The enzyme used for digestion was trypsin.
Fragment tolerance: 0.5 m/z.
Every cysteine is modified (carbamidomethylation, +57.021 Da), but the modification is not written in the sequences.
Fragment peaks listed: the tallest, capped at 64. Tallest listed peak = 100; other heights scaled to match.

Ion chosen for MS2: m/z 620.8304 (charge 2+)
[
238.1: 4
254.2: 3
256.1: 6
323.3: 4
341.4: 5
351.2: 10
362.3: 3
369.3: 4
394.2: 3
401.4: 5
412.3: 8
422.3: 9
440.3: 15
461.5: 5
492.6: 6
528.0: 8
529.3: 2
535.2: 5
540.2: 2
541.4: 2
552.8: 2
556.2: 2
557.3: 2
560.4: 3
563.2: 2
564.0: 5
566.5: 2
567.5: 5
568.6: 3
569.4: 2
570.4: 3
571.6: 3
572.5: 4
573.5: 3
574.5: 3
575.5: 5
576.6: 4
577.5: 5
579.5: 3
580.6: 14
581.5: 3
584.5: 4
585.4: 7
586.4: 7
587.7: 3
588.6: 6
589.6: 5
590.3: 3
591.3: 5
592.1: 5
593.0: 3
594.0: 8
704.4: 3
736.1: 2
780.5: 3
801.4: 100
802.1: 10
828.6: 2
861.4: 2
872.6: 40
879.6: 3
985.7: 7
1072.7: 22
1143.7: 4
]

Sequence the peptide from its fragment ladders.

Precursor: m/z 620.8304; charge: 2+; neutral mass: 1239.646 Da.

From a start of water plus a proton (19.018), the y ions read from the C-terminal end:
y ion 362.3: +343.3 = unidentified residues
y ion 461.5: +99.2 = V
y ion 590.3: +128.8 = E
y ion 704.4: +114.1 = N
y ion 801.4: +97.0 = P
y ion 872.6: +71.2 = A
y ion 985.7: +113.1 = L/I
y ion 1072.7: +87.0 = S
y ion 1143.7: +71.0 = A
The whole peptide (MH+) lies 97.0 above the last y ion, matching P

The b series goes from the N-terminus, and its starting value is a proton (1.007):
b ion 256.1: +255.1 = a mass that would fit R + V
b ion 369.3: +113.2 = L/I
b ion 440.3: +71.0 = A
b ion 780.5: +340.2 = unidentified residues
b ion 879.6: +99.1 = V
What is left from the last b ion to MH+ less water: 343.0 = unidentified residues

That gives PASLAPNEV[gap 343.3]; these steps do not settle the rest. L is written for L/I.

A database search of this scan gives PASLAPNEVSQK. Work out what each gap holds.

343.3 = SQK (calculated 343.186)
The peptide's calculated mass is 1239.646 Da.

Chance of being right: 0.99
Annotation:
mz,ion
362.3,y3
461.5,y4
590.3,y5
704.4,y6
801.4,y7
872.6,y8
985.7,y9
1072.7,y10
1143.7,y11
256.1,b3
369.3,b4
440.3,b5
780.5,b8
879.6,b9
351.2,b4-18
422.3,b5-18
341.4,a4
412.3,a5